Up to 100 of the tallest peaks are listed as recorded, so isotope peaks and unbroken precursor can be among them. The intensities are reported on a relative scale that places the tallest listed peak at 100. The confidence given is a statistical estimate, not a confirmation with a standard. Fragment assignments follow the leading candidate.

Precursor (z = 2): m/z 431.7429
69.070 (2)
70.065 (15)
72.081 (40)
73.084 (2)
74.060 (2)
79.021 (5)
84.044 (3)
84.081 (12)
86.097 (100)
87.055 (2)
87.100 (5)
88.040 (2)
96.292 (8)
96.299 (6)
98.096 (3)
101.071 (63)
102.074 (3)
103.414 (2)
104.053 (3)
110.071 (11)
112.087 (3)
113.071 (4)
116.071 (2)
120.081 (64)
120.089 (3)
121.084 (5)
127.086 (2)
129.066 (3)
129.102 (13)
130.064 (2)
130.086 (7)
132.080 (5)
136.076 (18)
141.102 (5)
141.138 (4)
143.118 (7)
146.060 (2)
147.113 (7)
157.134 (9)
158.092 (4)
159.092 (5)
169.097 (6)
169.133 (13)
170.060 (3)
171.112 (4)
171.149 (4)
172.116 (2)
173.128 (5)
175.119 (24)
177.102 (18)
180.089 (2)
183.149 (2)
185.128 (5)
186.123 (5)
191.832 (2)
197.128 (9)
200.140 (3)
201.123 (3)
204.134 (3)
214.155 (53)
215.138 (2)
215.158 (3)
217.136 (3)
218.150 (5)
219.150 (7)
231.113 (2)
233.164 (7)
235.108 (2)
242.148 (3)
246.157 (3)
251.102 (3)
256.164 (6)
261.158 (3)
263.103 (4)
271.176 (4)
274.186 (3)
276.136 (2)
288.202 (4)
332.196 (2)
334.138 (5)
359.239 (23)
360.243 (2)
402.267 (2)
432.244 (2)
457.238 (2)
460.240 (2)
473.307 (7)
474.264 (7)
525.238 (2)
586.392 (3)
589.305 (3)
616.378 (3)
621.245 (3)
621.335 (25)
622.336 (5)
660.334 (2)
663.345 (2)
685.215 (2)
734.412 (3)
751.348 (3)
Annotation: immonium Q-17 at 84.044, immonium L/I at 86.097, immonium L/I isotope at 87.100, immonium D at 88.040, a1 at 101.071, a1 isotope at 102.074, immonium R-17 at 112.087, immonium F at 120.081, immonium F isotope at 121.084, internal-LA-28 at 157.134, y1-17 at 158.092, y1 at 175.119, internal-LA at 185.128, a2 at 214.155, a2 isotope at 215.158, internal-FL-28 at 233.164, internal-DF-28 at 235.108, b2 at 242.148, y2 at 246.157, internal-FL at 261.158, internal-DF at 263.103, internal-FLA at 332.196, y3 at 359.239, y3 isotope at 360.243, y5 at 621.335, y5 isotope at 622.336, y6 at 734.412
First choice: QLDFLAR [highly likely, 85%]; QLFDLAR [less likely, 10%]
The order of two neighbouring residues is in doubt.
PTMs: none | Molecular formula: C39H63N11O11 | Calculated monoisotopic mass: 861.4709 Da | Error: +0.5 ppm | Explained intensity: 53% | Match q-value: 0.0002 | Protein: Uncharacterized protein YbjD (ybjD, P75828) | Protein's organism: Escherichia coli | Observed mass: 861.471 Da | Residues the ladder does not order: D3-F4

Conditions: Organism: Escherichia coli. Proteins were proteolysed with trypsin. The mass spectrometer used was Q Exactive, with HCD as the fragmentation method.